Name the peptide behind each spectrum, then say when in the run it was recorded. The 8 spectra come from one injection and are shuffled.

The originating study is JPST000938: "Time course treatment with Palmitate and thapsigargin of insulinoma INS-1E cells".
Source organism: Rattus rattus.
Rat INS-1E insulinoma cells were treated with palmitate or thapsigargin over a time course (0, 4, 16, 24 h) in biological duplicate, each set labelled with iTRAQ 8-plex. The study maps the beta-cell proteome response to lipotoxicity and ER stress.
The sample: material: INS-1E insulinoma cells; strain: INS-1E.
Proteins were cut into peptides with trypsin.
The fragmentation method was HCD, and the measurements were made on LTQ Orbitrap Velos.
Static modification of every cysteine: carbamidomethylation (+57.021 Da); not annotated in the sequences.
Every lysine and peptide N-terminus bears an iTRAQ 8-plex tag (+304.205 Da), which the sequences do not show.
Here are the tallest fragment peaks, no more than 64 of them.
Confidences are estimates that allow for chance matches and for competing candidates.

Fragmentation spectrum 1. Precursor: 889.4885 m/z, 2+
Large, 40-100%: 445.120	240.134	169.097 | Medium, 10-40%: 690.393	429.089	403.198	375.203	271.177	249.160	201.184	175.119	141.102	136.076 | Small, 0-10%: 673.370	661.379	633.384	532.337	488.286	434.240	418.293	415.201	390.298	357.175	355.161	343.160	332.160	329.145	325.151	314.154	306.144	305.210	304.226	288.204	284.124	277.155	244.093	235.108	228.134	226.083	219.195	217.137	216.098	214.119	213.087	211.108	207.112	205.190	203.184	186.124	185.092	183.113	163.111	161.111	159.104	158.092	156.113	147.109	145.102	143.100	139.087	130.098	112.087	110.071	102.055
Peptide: INEVNVDPAAYLR (high)
Peak labels:
int. PAA	240.134
y1	175.119
y6	690.393
imm. Y	136.076
int. PAAY	403.198
y2-17	271.177
y1-17	158.092
b1	418.293
b3	661.379
b2	532.337
int. DPA	284.124
y3-17	434.240
int. AAY	306.144
cleaved tag	305.210
y2	288.204
imm. R-17	112.087
int. NEV	343.160
a1	390.298
y6-17	673.370
a3	633.384
imm. E	102.055
int. NEV-18	325.151
int. DPAA	355.161
int. NVD	329.145
Retention time: 72.2 min

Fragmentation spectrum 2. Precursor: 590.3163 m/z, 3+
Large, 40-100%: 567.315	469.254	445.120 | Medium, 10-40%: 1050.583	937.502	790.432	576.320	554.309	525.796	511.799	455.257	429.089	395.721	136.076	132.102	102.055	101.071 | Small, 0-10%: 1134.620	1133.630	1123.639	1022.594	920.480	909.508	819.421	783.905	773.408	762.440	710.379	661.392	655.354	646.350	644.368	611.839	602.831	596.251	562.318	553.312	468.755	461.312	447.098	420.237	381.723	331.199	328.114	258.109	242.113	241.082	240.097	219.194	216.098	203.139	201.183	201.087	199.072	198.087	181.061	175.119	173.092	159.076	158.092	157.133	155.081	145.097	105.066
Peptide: RAEEFLTASQEAL (high)
Peak labels:
b5(2+)	469.254
b7-18(2+)	567.315
b6(2+)	525.796
b4(2+)	395.721
b5	937.502
b4	790.432
y1	132.102
b7(2+)	576.320
imm. E	102.055
imm. Q	101.071
b6	1050.583
y2	203.139
a6	1022.594
a5	909.508
int. TA	173.092
b8(2+)	611.839
int. SQ	216.098
b3(2+)	331.199
b9-18(2+)	646.350
b8-18(2+)	602.831
b4-17	773.408
b11(2+)	783.905
b5-17	920.480
b3	661.392
b12(2+)	819.421
int. TA-18	155.081
int. TA-28	145.097
int. QE	258.109
b7-18	1133.630
a4	762.440
b7-18 iso1	1134.620
int. AS	159.076
b10-18(2+)	710.379
b9(2+)	655.354
int. SQ-18	198.087
int. AE	201.087
b1	461.312
b3-17	644.368
int. QE-18	240.097
Retention time: 68.0 min

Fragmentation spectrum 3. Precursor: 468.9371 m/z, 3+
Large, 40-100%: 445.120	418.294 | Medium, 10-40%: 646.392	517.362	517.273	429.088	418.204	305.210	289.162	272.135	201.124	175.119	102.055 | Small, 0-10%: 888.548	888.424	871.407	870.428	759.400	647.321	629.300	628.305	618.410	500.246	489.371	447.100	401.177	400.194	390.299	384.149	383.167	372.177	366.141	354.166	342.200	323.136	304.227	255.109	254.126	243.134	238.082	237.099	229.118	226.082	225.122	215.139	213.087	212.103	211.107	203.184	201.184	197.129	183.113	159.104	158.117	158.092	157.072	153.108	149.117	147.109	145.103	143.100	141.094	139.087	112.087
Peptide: IVELEVENR (high)
Peak labels:
b1	418.294
y2	289.162
y4	517.273
b2	517.362
imm. E	102.055
y1	175.119
y2-17	272.135
cleaved tag	305.210
y3	418.204
int. VE-28	201.124
int. EL-28	215.139
a1	390.299
y6	759.400
int. VE	229.118
int. EL	243.134
y5-18	628.305
y1-17	158.092
imm. R-17	112.087
y3-18	400.194
y3-17	401.177
y7-18	870.428
int. VE-18	211.107
y7	888.424
a2	489.371
a3	618.410
y5-17	629.300
y4-17	500.246
int. EL-18	225.122
b5	888.548
int. ELE-18	354.166
int. VEL	342.200
int. ELE	372.177
y7-17	871.407
Retention time: 62.1 min

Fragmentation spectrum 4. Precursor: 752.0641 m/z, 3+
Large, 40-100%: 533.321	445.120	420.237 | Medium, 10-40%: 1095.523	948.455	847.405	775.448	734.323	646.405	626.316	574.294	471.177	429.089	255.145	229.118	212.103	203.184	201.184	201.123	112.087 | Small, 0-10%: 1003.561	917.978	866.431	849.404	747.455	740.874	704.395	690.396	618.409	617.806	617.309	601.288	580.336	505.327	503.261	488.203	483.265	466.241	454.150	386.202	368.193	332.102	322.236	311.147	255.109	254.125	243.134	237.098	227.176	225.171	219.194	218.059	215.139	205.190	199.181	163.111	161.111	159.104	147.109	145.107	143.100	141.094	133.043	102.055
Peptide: DLLEIDRFTICGNRID (high)
Peak labels:
b1	420.237
b2	533.321
b4	775.448
b3	646.405
y10(2+)	626.316
imm. R-17	112.087
y6	734.323
y2-18	229.118
y8	948.455
y5	574.294
y7	847.405
y9	1095.523
a2	505.327
y15(2+)	917.978
int. TI	215.139
imm. C(cam)	133.043
int. LE	243.134
imm. E	102.055
int. LL-28	199.181
int. CGN	332.102
a3	618.409
b9(2+)	704.395
int. LL	227.176
b6	1003.561
y10-17(2+)	617.806
y3-17	386.202
int. CG	218.059
int. CGNR	488.203
a4	747.455
y10-18(2+)	617.309
b7(2+)	580.336
Retention time: 74.6 min

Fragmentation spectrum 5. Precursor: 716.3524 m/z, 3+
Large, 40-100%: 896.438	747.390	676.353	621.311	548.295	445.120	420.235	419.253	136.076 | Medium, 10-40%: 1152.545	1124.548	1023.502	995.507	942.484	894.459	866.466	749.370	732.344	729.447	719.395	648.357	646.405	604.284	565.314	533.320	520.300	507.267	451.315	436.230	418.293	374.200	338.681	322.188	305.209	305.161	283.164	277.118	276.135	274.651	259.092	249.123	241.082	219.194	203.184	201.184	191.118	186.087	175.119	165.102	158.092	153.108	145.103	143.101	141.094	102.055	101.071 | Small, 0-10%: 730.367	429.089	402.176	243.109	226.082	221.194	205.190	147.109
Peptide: NEQAFEEVFQNANFR (high)
Peak labels:
b3	676.353
b4	747.390
b1	419.253
b2	548.295
y7	896.438
y5	621.311
y1	175.119
y6	749.370
imm. E	102.055
int. FE	277.118
y4	507.267
b5	894.459
a4	719.395
int. FQ	276.135
y8	995.507
y6-17	732.344
b6	1023.502
y2	322.188
int. EE	259.092
a2	520.300
int. EE-18	241.082
y1-17	158.092
cleaved tag	305.209
y3	436.230
int. FE-28	249.123
y2-17	305.161
int. NA	186.087
y5-17	604.284
a3	648.357
b7	1152.545
y9	1124.548
a5	866.466
imm. Q	101.071
b4-17	730.367
int. QN	243.109
Retention time: 75.2 min

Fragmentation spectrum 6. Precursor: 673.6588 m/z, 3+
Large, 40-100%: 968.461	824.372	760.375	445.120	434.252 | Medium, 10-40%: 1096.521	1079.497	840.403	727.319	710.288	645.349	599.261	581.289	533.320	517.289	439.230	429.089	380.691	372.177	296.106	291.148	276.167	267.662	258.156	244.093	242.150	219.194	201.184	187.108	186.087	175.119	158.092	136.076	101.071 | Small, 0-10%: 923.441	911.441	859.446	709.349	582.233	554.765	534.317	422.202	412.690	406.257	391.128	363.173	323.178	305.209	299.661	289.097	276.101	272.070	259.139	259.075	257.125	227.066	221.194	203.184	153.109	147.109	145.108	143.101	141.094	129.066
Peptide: EM[Oxidation]QDVQGALQCYTR (high)
Peak labels:
b1	434.252
b4-64	760.375
b4	824.372
y8	968.461
y1	175.119
b2	581.289
y4	599.261
y5	727.319
imm. Q	101.071
y6	840.403
b2-64	517.289
int. LQ	242.150
int. QD	244.093
y2-18	258.156
y3	439.230
y2	276.167
y9	1096.521
imm. Y	136.076
y5-17	710.288
y1-17	158.092
b3-64	645.349
y9-17	1079.497
int. QG	186.087
int. QGA	257.125
y2-17	259.139
y7	911.441
int. QC	289.097
cleaved tag	305.209
int. M[Oxidation]QD	391.128
a1	406.257
b5	923.441
y4-17	582.233
int. M[Oxidation]Q	276.101
b3	709.349
int. GA	129.066
y3-17	422.202
b5-64	859.446
Retention time: 55.1 min

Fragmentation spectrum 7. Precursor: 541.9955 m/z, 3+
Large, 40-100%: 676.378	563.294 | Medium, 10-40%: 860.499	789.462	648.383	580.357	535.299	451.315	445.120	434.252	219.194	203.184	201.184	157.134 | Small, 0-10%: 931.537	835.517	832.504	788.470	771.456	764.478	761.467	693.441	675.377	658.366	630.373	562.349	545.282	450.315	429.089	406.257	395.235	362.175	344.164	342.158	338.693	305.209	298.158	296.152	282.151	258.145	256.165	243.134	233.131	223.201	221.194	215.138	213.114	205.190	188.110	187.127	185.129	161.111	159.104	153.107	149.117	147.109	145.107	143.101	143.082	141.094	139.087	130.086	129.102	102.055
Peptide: EEILAALEK (high)
Peak labels:
b2	563.294
b3	676.378
b4	789.462
y1	451.315
b1	434.252
y2	580.357
b5	860.499
a3	648.383
a2	535.299
int. LA-28	157.134
y2-18	562.349
b6	931.537
int. LA	185.129
y3	693.441
int. EI-28	215.138
cleaved tag	305.209
b3-18	658.366
a4	761.467
y4	764.478
imm. E	102.055
int. EI	243.134
a1	406.257
b2-18	545.282
y5	835.517
int. LAA	256.165
b4-18	771.456
int. AA	143.082
a5	832.504
Retention time: 74.3 min

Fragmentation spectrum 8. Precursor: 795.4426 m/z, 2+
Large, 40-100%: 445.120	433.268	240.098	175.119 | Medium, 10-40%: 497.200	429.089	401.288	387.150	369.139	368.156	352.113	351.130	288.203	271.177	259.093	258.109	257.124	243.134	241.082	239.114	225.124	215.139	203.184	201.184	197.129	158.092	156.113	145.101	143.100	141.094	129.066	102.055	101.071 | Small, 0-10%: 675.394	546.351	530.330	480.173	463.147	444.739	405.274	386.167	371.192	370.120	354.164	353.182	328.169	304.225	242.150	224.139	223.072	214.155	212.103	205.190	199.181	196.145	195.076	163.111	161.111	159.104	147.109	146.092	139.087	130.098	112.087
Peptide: QLEQQEEILR (high)
Peak labels:
y1	175.119
b1	433.268
int. QEE-18	369.139
y1-17	158.092
y2-17	271.177
imm. Q	101.071
imm. E	102.055
int. EQQ-18	368.156
y3	401.288
int. QEE	387.150
y2	288.203
int. LEQ	371.192
y4	530.330
b3	675.394
b2	546.351
a1	405.274
imm. R-17	112.087
int. LEQ-18	353.182
int. EQQ	386.167
Retention time: 52.8 min